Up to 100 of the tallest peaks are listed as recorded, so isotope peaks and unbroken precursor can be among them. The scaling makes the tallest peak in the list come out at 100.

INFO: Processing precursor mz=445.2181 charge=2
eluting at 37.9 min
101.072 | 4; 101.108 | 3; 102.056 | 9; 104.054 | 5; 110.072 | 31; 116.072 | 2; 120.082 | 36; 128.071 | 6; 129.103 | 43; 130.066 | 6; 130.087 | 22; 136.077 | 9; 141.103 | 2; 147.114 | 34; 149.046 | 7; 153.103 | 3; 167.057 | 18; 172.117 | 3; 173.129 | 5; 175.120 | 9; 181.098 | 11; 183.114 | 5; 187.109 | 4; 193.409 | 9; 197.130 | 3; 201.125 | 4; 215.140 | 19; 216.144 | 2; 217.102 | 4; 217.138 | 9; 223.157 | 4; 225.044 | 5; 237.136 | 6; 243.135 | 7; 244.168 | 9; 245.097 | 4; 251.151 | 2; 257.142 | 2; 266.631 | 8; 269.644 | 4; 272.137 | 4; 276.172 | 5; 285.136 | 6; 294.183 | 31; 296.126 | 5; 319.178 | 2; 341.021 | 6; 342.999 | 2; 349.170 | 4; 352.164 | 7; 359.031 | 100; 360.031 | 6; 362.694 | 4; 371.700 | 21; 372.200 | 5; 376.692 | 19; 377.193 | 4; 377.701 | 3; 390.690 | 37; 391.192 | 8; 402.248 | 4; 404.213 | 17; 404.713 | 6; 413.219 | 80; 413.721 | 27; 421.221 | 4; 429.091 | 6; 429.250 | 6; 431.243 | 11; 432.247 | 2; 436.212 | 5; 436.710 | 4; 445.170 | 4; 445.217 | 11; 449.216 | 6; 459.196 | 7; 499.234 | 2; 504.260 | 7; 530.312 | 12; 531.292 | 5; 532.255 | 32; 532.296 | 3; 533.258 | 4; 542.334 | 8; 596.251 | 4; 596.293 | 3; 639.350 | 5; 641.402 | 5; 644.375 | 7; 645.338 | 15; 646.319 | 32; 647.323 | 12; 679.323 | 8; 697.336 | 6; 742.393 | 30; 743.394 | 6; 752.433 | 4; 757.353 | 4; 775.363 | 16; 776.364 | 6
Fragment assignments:
| m/z | ion |
|---|---|
| 147.114 | y1 +K |
| 294.183 | y2 +F |
| 431.243 | y3 +H |
| 530.312 | y4 +V |
| 645.338 | y5 +D |
| 742.393 | y6 +P |
| 371.700 | y6^2+ |
| 245.097 | b2 +M[Oxidation]P |
| 459.196 | b4 +DV |
| 596.251 | b5 +H |
| 129.103 | y1-H2O |
| 130.087 | y1-NH3 |
| 276.172 | y2-H2O |
| 362.694 | y6-H2O^2+ |
| 181.098 | b2-CH4SO |
| 296.126 | b3-CH4SO |
| 532.255 | b5-CH4SO |
| 679.323 | b6-CH4SO |
| 217.102 | a2 |
| 413.219 | precursor-CH4SO^2+ |
| 436.212 | precursor-H2O^2+ |
| 445.217 | precursor^2+ |
| 352.164 | internal DVH |
| 449.216 | internal PDVH |
| 499.234 | internal DVHF |
| 101.108 | imm. K |
| 104.054 | imm. M |
| 110.072 | imm. H |
| 120.082 | imm. F |
| 372.200 | y6^2+ iso1 |
| 413.721 | precursor-CH4SO^2+ iso1 |
| 432.247 | y3 iso1 |
| 436.710 | precursor-H2O^2+ iso1 |
| 533.258 | b5-CH4SO iso1 |
| 743.394 | y6 iso1 |
Candidates, best first:
1) M[Oxidation]PDVHFK, 0.99
PTMs: oxidation on M1; Intensity explained: 49%; Protein match: Neuroblast differentiation-associated protein AHNAK (AHNAK, Q09666); Location: 4509-4515; Organism: Homo sapiens; Residues whose order the peaks leave open: none

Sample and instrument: organism=Homo sapiens. Sample details: material: saliva; clinical group: healthy; fraction: 2. enzyme=trypsin. Fragmentation | HCD.